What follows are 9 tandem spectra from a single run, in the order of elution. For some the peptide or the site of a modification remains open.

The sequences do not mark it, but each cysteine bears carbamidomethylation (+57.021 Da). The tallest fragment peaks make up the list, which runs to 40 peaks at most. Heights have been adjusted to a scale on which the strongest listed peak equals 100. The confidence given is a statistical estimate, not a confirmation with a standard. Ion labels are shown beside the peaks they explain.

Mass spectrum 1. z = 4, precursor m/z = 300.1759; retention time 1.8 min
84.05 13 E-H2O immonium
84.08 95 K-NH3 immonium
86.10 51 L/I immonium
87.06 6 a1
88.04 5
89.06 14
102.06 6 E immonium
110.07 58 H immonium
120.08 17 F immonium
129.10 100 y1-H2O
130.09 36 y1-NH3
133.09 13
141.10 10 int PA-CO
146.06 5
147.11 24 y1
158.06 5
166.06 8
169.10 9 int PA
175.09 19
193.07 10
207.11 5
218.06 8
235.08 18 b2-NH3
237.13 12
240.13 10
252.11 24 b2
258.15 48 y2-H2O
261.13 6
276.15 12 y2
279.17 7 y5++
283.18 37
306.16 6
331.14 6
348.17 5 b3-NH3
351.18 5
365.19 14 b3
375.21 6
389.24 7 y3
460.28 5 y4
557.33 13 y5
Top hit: NHIFKPALEK as its M+1 isotope, probability 99%
Modified residues: none | Source protein: Phosphoribosylamine--glycine ligase (purD, A0A7K1P0B8) | Residues: 242-251 | Protein's organism: Helicobacter pylori

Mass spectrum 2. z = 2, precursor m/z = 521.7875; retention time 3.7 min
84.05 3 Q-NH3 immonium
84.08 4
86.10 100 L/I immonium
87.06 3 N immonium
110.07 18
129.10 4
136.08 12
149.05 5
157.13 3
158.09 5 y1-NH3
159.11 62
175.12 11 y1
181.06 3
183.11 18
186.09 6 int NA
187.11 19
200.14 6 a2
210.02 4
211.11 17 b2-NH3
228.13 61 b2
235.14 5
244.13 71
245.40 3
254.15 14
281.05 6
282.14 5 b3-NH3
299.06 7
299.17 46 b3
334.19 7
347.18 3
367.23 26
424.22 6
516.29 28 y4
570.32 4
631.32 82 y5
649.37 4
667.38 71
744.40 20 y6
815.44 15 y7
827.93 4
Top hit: INALN(deam)NQVR, probability 98%
Modified residues: deamidation on N5

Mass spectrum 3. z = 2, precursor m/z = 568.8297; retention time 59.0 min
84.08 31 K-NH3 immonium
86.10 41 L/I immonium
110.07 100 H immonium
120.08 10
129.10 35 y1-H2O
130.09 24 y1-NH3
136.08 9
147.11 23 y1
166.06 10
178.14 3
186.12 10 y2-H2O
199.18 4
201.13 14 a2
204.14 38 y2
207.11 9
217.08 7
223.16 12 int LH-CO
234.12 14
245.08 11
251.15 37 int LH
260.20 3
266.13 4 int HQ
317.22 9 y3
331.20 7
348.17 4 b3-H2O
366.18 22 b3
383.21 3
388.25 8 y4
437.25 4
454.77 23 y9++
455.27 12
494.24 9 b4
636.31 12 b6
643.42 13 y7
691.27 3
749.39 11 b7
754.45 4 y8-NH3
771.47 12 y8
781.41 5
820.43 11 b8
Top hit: DLHQAAIAIGK, probability 90%
Modified residues: none | Source protein: Flagellar hook-basal body complex protein FliE (fliE, P67708) | Residues: 72-82 | Protein's organism: Helicobacter pylori

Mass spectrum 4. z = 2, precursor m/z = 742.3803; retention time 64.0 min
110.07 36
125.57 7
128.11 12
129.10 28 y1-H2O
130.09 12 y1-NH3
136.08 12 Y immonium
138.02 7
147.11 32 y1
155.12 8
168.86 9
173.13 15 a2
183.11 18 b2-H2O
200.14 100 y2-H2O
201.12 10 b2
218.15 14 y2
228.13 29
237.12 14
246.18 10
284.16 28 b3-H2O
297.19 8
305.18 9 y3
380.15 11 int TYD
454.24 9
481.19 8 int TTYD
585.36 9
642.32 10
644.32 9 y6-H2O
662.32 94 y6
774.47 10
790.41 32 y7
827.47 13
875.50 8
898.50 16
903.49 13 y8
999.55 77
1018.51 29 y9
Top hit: VTTYDLKPEMSAK as its M+1 isotope, probability 99%
Modified residues: none | Source protein: 2,3-bisphosphoglycerate-independent phosphoglycerate mutase (gpmI, P56196) | Residues: 349-361 | Protein's organism: Helicobacter pylori

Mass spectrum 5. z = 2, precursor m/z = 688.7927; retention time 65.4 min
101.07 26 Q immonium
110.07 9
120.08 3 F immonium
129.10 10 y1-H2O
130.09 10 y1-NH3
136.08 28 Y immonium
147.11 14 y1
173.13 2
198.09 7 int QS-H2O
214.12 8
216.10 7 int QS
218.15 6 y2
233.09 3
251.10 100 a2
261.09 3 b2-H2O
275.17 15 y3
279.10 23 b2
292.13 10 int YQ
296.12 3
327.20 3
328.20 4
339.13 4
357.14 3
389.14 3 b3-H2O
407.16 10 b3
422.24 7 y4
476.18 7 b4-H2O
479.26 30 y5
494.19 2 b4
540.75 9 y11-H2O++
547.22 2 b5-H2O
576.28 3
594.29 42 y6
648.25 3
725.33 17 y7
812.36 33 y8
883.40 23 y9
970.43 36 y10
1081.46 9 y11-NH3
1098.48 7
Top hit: DYQSASMN(deam)GFGAK, probability 99%
Modified residues: deamidation on N8

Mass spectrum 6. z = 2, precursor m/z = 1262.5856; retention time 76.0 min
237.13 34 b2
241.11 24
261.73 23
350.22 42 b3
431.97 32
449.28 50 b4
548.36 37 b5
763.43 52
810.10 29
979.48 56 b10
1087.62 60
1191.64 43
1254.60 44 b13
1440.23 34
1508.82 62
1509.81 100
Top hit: HVIVVSGDGDGFAIGGNHTM(ox)HACR as its M+1 isotope, probability 90%
Modified residues: oxidation on M20

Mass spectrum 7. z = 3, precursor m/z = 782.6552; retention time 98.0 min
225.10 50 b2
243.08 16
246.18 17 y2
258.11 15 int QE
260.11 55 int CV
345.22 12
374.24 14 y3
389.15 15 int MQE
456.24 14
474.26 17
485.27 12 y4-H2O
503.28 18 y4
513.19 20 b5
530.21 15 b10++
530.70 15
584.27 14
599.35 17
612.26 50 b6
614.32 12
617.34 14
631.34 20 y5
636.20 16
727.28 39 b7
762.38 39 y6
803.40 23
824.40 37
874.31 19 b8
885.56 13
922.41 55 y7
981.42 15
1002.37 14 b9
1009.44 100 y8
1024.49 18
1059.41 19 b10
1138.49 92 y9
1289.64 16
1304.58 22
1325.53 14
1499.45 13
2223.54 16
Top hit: SHGACVDM(ox)QGFESCMQEQVK as its M+2 isotope, probability 99%
Modified residues: oxidation on M8 | Source protein: Alanine--tRNA ligase (alaS, A0AAE5P0A6) | Residues: 402-421 | Protein's organism: Helicobacter pylori

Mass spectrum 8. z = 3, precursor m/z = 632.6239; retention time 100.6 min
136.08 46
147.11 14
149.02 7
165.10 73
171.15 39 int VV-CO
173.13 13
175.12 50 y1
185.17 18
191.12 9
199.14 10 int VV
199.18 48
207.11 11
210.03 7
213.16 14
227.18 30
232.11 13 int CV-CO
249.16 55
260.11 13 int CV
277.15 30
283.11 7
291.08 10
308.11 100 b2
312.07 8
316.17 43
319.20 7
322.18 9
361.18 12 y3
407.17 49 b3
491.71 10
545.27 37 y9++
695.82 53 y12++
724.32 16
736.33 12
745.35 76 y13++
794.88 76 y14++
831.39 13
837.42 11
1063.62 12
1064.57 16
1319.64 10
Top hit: FCVVEGDLQTN(deam)RDADR, probability 70% or FCVVEGDLQ(deam)TNRDADR, probability 20%
The site of the modification is ambiguous.
Source protein: Hydrogenase/urease maturation factor HypB (hypB, O25560) | Residues: 74-89 | Protein's organism: Helicobacter pylori

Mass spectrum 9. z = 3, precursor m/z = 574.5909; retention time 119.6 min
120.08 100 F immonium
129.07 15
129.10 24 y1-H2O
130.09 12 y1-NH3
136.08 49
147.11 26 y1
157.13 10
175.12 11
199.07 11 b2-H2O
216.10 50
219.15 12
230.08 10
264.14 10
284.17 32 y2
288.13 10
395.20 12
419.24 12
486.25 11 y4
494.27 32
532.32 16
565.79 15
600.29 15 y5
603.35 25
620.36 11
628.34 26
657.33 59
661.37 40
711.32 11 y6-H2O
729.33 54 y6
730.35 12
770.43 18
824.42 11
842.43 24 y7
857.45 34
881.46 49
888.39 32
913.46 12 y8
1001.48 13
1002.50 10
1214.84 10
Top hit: TDFNDESALENAMHK, probability 90%
Modified residues: none

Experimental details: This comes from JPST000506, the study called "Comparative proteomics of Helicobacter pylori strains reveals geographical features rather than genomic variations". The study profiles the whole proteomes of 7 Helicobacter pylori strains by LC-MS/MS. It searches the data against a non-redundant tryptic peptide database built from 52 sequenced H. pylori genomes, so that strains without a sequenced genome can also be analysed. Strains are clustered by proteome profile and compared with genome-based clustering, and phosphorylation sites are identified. Digestion protease: trypsin.